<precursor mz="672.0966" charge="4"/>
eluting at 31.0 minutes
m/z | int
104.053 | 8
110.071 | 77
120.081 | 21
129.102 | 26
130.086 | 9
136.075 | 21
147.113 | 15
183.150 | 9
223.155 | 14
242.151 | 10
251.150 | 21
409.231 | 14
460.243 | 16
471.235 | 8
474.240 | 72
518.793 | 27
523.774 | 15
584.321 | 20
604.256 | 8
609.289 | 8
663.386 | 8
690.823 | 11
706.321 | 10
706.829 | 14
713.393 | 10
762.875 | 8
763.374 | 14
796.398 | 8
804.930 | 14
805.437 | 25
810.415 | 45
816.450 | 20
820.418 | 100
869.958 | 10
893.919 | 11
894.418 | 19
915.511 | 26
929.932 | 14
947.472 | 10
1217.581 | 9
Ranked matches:
1) HLGYLPEHVPLYDDQRVTEYLK, probability 0.90
PTMs: none; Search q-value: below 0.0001; Measured neutral mass: 2684.357 Da; Order taken from the database: H1-L2, G3-Y4, P6-E7, P10-D14, Q15-L21
Fragment ions: 110.07 is Imm-H; 129.10 is y1-H2O; 130.09 is y1-NH3; 136.08 is Imm-Y; 147.11 is y1; 223.16 is a2; 251.15 is b2; 471.24 is b4; 474.24 is b8²⁺; 518.79 is y8²⁺; 523.77 is b9²⁺; 584.32 is b5; 763.37 is y12-NH3²⁺; 810.42 is b7; 820.42 is y13²⁺; 869.96 is y14²⁺; 947.47 is b8

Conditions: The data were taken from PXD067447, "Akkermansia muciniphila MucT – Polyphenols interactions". Sample origin: Akkermansia muciniphila ATCC BAA-835. The sample: strain: MucT (ATCC BAA-835); material: cells; medium: basal medium; treatment: vehicle control; time: 21 h. The protease used was trypsin. How were the spectra acquired? On Orbitrap Exploris 480, using HCD.